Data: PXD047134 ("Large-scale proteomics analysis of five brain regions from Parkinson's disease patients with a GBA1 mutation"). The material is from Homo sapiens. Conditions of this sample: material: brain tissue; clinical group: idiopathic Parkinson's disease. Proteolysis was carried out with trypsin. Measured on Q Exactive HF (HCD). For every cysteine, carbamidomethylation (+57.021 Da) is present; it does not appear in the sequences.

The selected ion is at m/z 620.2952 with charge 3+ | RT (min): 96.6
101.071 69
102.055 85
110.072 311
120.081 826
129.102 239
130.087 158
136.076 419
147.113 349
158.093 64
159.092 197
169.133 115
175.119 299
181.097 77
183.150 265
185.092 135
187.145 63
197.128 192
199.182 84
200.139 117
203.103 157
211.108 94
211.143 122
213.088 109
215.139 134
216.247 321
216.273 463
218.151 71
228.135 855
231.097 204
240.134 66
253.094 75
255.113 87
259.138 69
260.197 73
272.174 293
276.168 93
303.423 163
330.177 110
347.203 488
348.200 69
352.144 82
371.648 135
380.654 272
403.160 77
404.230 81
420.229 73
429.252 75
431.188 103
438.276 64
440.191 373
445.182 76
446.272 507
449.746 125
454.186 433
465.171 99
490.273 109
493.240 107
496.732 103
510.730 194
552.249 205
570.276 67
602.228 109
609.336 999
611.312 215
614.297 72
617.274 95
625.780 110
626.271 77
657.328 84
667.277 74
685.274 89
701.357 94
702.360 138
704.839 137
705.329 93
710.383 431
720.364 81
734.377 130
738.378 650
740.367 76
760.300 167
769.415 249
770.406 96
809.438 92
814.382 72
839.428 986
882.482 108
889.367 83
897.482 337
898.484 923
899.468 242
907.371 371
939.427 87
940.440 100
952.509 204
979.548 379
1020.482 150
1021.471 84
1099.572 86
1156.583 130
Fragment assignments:
* 102.06 = imm. E
* 110.07 = imm. H
* 120.08 = imm. F
* 136.08 = imm. Y
* 158.09 = y1-NH3
* 175.12 = y1
* 185.09 = a2
* 187.15 = int. LT-CO
* 197.13 = int. LT-H2O
* 203.10 = int. TE-CO
* 213.09 = b2
* 215.14 = int. LT
* 231.10 = int. TE
* 253.09 = int. DH
* 259.14 = y2-NH3
* 276.17 = y2
* 330.18 = y3-NH3
* 347.20 = y3
* 352.14 = b6^2
* 371.65 = b7-H2O^2
* 380.65 = b7^2
* 429.25 = y4-NH3
* 445.18 = b8-H2O^2
* 446.27 = y4
* 454.19 = b8^2
* 465.17 = b4
* 510.73 = b9^2
* 552.25 = b10-H2O^2
* 602.23 = b5
* 609.34 = y5
* 614.30 = precursor-H2O^3
* 625.78 = b11^2
* 685.27 = b6-H2O
* 720.36 = y6-H2O
* 738.38 = y6
* 760.30 = b7
* 839.43 = y7
* 889.37 = b8-H2O
* 907.37 = b8
* 952.51 = y8
* 1099.57 = y9
* 1156.58 = y10
Sequence: PDHDHTGFLTEYVATR (high)
PTMs: none
Monoisotopic mass: 1857.8646 Da
Mass error: -0.4 ppm
Explained intensity: 50%
Bonds covered: 13 of 15
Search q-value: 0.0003
From protein: Mitogen-activated protein kinase 1 (MAPK1, P28482)
Position in protein: 176-191
Peptide ends: one end was not made by the enzyme